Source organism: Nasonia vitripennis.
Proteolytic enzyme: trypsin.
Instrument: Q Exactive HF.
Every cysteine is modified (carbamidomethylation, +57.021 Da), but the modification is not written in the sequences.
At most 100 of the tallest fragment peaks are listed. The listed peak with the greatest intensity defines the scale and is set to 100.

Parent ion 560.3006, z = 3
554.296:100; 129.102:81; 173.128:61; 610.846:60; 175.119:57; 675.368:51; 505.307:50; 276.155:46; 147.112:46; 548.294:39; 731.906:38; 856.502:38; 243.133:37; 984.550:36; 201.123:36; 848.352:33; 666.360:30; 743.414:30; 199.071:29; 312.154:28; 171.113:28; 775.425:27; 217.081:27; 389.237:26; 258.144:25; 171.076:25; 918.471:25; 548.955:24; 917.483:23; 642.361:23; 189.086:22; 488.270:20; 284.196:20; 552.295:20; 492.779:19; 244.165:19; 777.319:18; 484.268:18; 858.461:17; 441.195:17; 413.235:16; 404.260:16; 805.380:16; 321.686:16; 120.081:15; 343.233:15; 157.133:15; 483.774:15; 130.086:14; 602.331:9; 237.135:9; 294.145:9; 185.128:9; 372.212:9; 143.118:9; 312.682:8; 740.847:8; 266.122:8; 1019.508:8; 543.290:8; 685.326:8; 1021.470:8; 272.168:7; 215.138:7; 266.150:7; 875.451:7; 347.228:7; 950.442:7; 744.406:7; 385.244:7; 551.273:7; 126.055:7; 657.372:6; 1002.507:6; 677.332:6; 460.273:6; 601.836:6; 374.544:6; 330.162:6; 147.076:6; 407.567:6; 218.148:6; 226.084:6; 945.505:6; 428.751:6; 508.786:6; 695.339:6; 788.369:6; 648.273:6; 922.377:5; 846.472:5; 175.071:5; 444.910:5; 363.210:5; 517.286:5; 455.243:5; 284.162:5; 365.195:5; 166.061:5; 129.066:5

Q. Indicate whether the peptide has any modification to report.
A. Modifications to report: none.

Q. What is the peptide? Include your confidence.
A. ESLEVHQLTHTTKR, confident, 99%

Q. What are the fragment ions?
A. 173.128 [internal SL-28] | 175.119 [y1] | 189.086 [a2] | 199.071 [b2-18] | 201.123 [internal SL] | 215.138 [internal LT] | 217.081 [b2] | 237.135 [internal VH] | 243.133 [internal LE] | 266.122 [internal HQ] | 312.154 [b3-18] | 312.682 [y5-18^2+] | 321.686 [y5^2+] | 330.162 [b3] | 363.210 [y6-18^2+] | 365.195 [internal VHQ] | 372.212 [y6^2+] | 404.260 [y3] | 428.751 [y7^2+] | 441.195 [b4-18] | 483.774 [y8-18^2+] | 484.268 [y8-17^2+] | 488.270 [y12^3+] | 492.779 [y8^2+] | 505.307 [y4] | 517.286 [y13^3+] | 554.296 [prec-18^3+] | 601.836 [y10-18^2+] | 602.331 [y10-17^2+] | 610.846 [y10^2+] | 642.361 [y5] | 666.360 [y11-18^2+] | 675.368 [y11^2+] | 677.332 [b6-18] | 695.339 [b6] | 731.906 [y12^2+] | 743.414 [y6] | 775.425 [y13^2+] | 805.380 [b7-18] | 856.502 [y7] | 918.471 [b8-18] | 984.550 [y8] | 1019.508 [b9-18]